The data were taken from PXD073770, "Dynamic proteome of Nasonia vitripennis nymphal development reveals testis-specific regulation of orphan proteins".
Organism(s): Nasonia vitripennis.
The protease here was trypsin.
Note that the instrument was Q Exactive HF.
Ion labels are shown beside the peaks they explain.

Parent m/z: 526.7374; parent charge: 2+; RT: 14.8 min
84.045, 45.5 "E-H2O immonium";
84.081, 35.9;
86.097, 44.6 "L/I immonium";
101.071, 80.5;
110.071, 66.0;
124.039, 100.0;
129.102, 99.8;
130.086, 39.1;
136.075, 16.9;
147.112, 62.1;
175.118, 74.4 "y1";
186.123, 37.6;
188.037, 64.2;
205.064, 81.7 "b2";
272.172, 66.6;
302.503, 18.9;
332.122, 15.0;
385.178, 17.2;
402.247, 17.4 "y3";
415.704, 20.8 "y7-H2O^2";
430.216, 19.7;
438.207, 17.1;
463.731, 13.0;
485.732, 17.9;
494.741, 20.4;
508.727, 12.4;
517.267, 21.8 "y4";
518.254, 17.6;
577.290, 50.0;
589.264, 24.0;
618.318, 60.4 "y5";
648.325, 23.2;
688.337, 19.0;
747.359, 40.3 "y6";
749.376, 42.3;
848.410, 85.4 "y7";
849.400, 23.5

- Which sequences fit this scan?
  GM[Oxidation]TETDLNR
ID confidence: secure

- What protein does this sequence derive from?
  2-oxoglutarate dehydrogenase, mitochondrial (A0A7M7QGC6), residues 179 to 187.